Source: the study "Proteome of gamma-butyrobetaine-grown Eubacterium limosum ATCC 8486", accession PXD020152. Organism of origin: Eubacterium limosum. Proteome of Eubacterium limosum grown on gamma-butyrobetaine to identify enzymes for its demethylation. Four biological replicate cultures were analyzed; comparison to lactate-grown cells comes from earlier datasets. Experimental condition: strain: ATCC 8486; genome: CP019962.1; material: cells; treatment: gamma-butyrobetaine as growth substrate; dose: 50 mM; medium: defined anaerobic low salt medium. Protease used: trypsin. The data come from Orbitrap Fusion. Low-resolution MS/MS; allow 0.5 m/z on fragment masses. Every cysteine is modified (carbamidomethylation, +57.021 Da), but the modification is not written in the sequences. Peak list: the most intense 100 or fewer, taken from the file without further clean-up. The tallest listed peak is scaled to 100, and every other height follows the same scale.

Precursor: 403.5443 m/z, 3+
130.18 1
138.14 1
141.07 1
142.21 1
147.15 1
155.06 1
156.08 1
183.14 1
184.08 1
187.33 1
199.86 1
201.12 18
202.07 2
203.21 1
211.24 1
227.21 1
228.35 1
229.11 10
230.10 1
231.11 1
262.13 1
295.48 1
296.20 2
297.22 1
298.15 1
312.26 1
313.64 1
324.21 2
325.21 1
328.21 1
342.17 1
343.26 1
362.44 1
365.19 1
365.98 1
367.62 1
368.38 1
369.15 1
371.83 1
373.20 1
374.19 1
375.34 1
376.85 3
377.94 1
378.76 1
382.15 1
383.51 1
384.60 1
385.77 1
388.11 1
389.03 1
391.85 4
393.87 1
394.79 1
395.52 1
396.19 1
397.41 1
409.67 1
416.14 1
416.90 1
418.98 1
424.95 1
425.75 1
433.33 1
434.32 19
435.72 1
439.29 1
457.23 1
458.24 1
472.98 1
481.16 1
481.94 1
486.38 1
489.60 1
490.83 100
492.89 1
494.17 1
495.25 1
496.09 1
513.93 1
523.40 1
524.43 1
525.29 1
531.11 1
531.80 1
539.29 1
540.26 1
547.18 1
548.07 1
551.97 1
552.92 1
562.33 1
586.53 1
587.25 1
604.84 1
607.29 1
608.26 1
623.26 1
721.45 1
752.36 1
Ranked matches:
1. DLLN[Deamidated]EHLPEK (0.80)
Precursor neutral mass: 1207.611 Da
Annotation: 201.12 -> a2 | 229.11 -> b2 | 376.85 -> y6 2+ | 434.32 -> y7 2+ | 490.83 -> y8 2+